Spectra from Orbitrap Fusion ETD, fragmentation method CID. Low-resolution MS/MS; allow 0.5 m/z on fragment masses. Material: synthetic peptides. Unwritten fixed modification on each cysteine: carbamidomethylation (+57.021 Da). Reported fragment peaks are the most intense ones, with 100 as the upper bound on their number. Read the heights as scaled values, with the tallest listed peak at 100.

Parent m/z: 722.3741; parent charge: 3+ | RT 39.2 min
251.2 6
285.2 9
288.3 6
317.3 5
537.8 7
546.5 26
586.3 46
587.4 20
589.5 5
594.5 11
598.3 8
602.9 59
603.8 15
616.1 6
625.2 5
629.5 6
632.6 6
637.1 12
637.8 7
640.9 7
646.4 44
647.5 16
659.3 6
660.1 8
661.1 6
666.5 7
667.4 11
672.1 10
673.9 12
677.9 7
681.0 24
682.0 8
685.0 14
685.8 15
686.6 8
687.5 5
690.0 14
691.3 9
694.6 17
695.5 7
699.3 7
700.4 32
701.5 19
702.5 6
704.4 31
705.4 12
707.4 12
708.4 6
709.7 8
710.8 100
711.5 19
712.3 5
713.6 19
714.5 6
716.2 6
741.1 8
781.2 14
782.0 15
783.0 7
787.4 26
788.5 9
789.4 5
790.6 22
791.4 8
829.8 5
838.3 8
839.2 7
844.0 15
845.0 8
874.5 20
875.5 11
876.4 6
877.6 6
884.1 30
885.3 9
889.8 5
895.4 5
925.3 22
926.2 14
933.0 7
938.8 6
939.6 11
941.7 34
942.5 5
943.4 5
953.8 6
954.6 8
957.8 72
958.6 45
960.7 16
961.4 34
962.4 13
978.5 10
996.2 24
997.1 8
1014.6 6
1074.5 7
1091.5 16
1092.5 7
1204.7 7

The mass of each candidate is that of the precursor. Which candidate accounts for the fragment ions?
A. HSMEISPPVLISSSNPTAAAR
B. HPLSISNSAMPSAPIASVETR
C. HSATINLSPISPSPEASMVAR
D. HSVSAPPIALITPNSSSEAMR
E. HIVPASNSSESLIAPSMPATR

It is A, HSMEISPPVLISSSNPTAAAR.

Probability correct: 0.99
What each peak is:
y3: 317.3
b10 2+: 546.5
y6: 586.3
y6 isotope: 587.4
y12 2+: 594.5
b5: 598.3
b11 2+: 602.9
b12 2+: 646.4
b13-H2O 2+: 681.0
b13 2+: 690.0
y7: 700.4
y7 isotope: 701.5
y15 2+: 741.1
y8: 787.4
y8 isotope: 788.5
b15 2+: 790.6
y9: 874.5
y9 isotope: 875.5
b18 2+: 925.3
b19 2+: 960.7
y10: 961.4
y10 isotope: 962.4
b9: 978.5
b20 2+: 996.2
y20 2+: 1014.6
y11: 1074.5
b10: 1091.5
b10 isotope: 1092.5
b11: 1204.7